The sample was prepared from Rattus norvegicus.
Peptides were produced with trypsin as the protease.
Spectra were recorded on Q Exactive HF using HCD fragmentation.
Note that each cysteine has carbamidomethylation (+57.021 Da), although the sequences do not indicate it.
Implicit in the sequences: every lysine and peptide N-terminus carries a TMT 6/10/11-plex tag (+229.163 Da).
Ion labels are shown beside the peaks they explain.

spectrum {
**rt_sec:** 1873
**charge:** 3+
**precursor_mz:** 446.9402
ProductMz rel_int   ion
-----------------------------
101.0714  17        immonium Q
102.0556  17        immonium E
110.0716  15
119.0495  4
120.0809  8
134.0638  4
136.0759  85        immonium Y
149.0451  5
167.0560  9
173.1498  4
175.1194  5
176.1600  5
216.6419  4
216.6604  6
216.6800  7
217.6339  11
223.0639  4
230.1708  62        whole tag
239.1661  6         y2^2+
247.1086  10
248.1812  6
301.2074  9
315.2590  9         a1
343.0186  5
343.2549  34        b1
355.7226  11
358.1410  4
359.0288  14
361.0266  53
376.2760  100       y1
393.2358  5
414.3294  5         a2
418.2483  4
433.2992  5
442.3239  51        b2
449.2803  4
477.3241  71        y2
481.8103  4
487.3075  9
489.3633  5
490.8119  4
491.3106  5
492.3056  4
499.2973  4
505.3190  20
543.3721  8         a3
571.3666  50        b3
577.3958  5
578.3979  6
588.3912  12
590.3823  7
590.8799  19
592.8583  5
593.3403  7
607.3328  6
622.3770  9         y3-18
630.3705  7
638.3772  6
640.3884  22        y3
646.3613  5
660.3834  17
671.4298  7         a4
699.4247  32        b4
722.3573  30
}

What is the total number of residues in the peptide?
7 residues in total.

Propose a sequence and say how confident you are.
LVEQYTK
Estimated confidence: firm, 98%
Also possible: nothing close

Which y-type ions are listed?
y1, y2 and y3.

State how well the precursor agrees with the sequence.
By calculation the m/z is 446.9393, which means an error of +2.0 ppm.

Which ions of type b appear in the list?
b1, b2, b3 and b4.